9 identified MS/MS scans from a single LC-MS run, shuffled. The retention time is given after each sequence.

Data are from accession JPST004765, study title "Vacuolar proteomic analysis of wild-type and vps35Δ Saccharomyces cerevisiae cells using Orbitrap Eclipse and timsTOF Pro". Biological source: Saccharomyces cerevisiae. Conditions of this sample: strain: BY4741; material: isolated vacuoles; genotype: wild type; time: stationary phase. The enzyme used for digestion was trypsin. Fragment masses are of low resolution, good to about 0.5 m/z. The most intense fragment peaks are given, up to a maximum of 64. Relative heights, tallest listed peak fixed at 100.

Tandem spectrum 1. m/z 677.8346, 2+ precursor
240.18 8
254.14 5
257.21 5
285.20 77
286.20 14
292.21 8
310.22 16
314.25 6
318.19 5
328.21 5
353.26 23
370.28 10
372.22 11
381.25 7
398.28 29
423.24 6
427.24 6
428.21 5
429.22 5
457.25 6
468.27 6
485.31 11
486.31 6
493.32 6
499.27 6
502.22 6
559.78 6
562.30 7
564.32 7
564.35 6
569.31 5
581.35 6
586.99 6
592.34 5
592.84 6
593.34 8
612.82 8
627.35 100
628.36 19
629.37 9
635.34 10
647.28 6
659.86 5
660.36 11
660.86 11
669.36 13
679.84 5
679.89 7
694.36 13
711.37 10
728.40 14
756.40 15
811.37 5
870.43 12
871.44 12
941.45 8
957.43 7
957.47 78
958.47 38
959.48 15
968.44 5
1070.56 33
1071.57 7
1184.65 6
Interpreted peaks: 257.21 is a3, 285.20 is b3, 292.21 is y2-H2O, 310.22 is y2, 370.28 is a4, 381.25 is b4-NH3, 398.28 is b4, 457.25 is a5, 468.27 is b5-NH3, 485.31 is b5, 581.35 is b6-H2O, 592.34 is y10 2+, 627.35 is y5, 628.36 is y5 isotope, 711.37 is b7-NH3, 728.40 is b7, 756.40 is y6, 870.43 is y7, 957.47 is y8, 958.47 is y8 isotope, 1070.56 is y9, 1071.57 is y9 isotope
Match: GNIISNEPGYYK 0.99
RT: 12.7 min

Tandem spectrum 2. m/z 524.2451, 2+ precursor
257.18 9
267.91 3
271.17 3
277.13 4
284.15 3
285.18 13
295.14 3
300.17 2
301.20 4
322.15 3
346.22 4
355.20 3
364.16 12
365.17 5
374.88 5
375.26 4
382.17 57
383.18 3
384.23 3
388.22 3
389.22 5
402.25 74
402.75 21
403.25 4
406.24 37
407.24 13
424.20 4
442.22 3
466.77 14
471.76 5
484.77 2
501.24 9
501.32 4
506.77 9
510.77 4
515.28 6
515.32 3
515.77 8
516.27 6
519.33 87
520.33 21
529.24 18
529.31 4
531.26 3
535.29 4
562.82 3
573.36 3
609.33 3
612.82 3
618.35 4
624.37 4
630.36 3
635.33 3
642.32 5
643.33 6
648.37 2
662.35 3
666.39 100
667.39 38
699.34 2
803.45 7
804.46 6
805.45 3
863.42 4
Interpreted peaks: 364.16 is b3-H2O, 382.17 is b3, 383.18 is b3 isotope, 388.22 is y4-H2O, 389.22 is y4-NH3, 402.25 is y7 2+, 406.24 is y4, 407.24 is y4 isotope, 466.77 is y8 2+, 501.24 is a4 or y5-H2O, 519.33 is y5, 520.33 is y5 isotope, 529.24 is b4, 624.37 is b5-H2O, 642.32 is b5, 648.37 is y6-H2O, 666.39 is y6, 667.39 is y6 isotope, 699.34 is b6, 803.45 is y7
Match: DEHFIGSSR 0.99
RT: 9.2 min

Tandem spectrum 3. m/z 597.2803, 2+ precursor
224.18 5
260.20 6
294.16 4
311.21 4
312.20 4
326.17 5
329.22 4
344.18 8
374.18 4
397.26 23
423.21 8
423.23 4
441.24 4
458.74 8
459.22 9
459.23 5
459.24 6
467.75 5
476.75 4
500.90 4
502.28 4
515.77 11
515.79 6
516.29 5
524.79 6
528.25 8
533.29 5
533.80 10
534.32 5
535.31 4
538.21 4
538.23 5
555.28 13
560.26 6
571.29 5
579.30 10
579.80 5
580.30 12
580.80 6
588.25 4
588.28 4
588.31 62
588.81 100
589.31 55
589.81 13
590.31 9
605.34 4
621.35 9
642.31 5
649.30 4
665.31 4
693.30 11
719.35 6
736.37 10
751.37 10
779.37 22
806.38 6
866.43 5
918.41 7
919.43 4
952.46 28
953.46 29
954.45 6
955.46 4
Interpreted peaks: 224.18 is b2-H2O, 260.20 is y2, 329.22 is b3, 397.26 is y3, 441.24 is b4-NH3, 476.75 is y8 2+, 516.29 is y4-H2O, 533.29 is y9 2+, 534.32 is y4, 555.28 is b5-H2O, 588.31 is p-H2O 2+, 621.35 is y5, 642.31 is b6-H2O, 719.35 is y6-NH3, 736.37 is y6, 779.37 is b7-H2O, 952.46 is y8
Match: QLSEDSHHLQ 0.99
RT: 7.2 min

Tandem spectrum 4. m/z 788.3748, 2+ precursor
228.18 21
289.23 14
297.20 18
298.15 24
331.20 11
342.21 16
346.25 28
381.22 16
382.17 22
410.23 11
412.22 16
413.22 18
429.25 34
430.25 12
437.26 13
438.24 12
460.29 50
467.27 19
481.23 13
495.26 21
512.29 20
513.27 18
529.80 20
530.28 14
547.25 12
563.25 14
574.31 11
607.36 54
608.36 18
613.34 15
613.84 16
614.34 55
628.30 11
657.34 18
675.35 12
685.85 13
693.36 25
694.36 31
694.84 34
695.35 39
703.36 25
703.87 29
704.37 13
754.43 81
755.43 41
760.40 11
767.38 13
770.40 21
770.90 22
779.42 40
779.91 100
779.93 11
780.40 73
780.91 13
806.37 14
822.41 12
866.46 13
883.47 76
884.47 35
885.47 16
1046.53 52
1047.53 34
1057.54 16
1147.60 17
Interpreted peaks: 228.18 is b3, 289.23 is y3, 342.21 is b4, 346.25 is y4, 412.22 is b5-NH3, 429.25 is b5, 430.25 is b5 isotope, 460.29 is y5, 512.29 is b6-H2O, 530.28 is b6, 574.31 is y10 2+, 607.36 is y6, 608.36 is y6 isotope, 675.35 is b7-H2O, 693.36 is b7, 703.36 is y13 2+, 754.43 is y7, 755.43 is y7 isotope, 779.42 is p-H2O 2+, 822.41 is b8, 866.46 is y8-NH3, 883.47 is y8, 884.47 is y8 isotope, 1046.53 is y9, 1047.53 is y9 isotope, 1147.60 is y10
Match: GLGNSTYEFFNGAAK 0.99
RT: 17.7 min

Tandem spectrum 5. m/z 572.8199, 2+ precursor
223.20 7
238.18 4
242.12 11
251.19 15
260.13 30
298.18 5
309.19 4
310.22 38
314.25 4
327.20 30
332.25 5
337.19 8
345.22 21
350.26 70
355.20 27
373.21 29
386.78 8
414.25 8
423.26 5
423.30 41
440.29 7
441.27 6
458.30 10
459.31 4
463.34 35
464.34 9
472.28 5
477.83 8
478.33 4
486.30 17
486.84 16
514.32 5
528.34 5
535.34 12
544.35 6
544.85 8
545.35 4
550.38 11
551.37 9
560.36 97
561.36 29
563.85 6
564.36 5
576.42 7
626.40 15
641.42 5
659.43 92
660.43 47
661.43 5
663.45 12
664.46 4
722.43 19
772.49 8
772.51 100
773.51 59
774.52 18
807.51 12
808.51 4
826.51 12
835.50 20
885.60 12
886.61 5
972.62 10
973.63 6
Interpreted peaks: 242.12 is b3-H2O, 260.13 is b3, 310.22 is y2, 345.22 is a4, 355.20 is b4-H2O, 373.21 is b4, 386.78 is y6 2+, 423.30 is y3, 458.30 is a5, 477.83 is y8-H2O 2+, 486.30 is b5, 486.84 is y8 2+, 535.34 is y9-H2O 2+, 544.35 is y9 2+, 560.36 is y4, 561.36 is y4 isotope, 563.85 is p-H2O 2+, 641.42 is y5-H2O, 659.43 is y5, 660.43 is y5 isotope, 722.43 is b7, 772.51 is y6, 773.51 is y6 isotope, 807.51 is a8, 835.50 is b8, 885.60 is y7, 886.61 is y7 isotope, 972.62 is y8, 973.63 is y8 isotope
Match: GDSLLVHLYK 0.99
RT: 16.5 min

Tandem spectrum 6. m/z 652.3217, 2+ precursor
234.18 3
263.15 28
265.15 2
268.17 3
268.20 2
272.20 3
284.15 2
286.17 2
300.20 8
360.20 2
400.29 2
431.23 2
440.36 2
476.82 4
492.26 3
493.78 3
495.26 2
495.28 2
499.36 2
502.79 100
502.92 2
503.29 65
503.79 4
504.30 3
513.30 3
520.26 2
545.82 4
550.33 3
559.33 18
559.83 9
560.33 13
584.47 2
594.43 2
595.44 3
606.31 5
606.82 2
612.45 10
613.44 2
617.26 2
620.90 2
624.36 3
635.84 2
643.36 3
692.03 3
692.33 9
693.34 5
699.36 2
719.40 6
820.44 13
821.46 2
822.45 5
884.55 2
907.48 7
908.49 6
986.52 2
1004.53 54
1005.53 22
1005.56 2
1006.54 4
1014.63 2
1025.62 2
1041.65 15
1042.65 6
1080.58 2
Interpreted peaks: 234.18 is y2, 272.20 is a3, 300.20 is b3, 492.26 is y4, 502.79 is y9 2+, 559.33 is y10 2+, 606.31 is y5, 643.36 is p-H2O 2+, 719.40 is y6, 820.44 is y7, 821.46 is y7 isotope, 907.48 is y8, 986.52 is y9-H2O, 1004.53 is y9, 1005.53 is y9 isotope
Match: GEIPSTLNEESK 0.99
RT: 11.4 min

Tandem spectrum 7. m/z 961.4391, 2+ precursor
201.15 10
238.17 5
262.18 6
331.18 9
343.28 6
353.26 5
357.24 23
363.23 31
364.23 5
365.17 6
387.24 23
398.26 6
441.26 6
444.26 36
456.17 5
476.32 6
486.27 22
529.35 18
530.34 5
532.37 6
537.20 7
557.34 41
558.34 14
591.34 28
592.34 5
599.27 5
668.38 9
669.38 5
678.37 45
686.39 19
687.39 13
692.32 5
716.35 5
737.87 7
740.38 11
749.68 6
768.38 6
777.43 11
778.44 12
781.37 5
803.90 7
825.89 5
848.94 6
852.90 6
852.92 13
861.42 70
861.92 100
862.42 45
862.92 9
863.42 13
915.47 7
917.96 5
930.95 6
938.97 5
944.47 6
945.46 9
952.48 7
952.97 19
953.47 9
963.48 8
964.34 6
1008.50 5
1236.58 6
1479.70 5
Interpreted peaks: 201.15 is b2, 262.18 is y2, 363.23 is y3, 364.23 is y3 isotope, 387.24 is b3, 444.26 is b4, 476.32 is y4, 529.35 is a5, 557.34 is b5, 558.34 is b5 isotope, 591.34 is y5, 592.34 is y5 isotope, 668.38 is b6-H2O, 678.37 is y6, 686.39 is b6, 768.38 is y14 2+, 777.43 is y7, 861.42 is y15 2+, 915.47 is b8, 917.96 is y16 2+, 952.48 is p-H2O 2+, 1236.58 is y11
Match: SIWGLENDDDVSDITDK 0.99
RT: 19.2 min

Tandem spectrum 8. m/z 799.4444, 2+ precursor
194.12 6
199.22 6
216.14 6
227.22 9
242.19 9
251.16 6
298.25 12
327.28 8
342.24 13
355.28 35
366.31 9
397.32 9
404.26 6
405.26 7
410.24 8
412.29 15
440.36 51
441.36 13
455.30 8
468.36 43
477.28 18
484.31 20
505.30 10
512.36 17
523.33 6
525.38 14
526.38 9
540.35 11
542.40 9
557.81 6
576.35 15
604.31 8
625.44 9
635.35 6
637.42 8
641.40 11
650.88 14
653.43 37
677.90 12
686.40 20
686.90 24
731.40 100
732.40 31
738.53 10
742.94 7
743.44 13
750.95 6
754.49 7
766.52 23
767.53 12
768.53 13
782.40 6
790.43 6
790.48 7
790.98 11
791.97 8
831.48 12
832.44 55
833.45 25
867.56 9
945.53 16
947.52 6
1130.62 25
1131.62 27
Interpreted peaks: 199.22 is a2, 227.22 is b2, 298.25 is b3, 327.28 is a4, 355.28 is b4, 404.26 is y3, 440.36 is a5, 468.36 is b5, 505.30 is y4, 525.38 is b6, 625.44 is a7, 635.35 is b7-H2O, 650.88 is y12 2+, 653.43 is b7, 686.40 is y13 2+, 731.40 is y6, 732.40 is y6 isotope, 738.53 is a8, 742.94 is y14 2+, 766.52 is b8, 767.53 is b8 isotope, 790.48 is p-H2O 2+, 832.44 is y7, 833.45 is y7 isotope, 867.56 is b9, 945.53 is y8, 947.52 is b10-NH3, 1130.62 is y10
Match: LLAGIGQITPETQEK 0.99
RT: 17.2 min

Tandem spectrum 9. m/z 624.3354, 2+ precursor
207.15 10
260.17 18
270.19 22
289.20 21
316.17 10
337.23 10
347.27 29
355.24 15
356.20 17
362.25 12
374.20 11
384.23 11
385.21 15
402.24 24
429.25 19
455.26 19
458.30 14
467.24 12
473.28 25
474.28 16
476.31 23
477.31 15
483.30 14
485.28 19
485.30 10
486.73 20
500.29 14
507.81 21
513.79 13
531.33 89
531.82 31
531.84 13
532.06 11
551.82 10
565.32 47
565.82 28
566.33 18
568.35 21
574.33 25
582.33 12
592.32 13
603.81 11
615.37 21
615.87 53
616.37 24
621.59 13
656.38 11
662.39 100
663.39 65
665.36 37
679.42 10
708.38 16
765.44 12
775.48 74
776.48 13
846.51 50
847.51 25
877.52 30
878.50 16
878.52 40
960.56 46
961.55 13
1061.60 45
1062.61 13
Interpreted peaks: 260.17 is a3, 270.19 is b3-H2O, 347.27 is y3, 374.20 is a4, 384.23 is b4-H2O, 385.21 is b4-NH3, 402.24 is b4, 455.26 is b5-H2O, 458.30 is y4-H2O, 473.28 is b5, 476.31 is y4, 531.33 is y9 2+, 568.35 is b6-H2O, 615.37 is p-H2O 2+, 662.39 is y5, 775.48 is y6, 776.48 is y6 isotope, 846.51 is y7, 847.51 is y7 isotope, 960.56 is y8, 961.55 is y8 isotope, 1061.60 is y9, 1062.61 is y9 isotope
Match: SVTNAIWEISK 0.99
RT: 18.1 min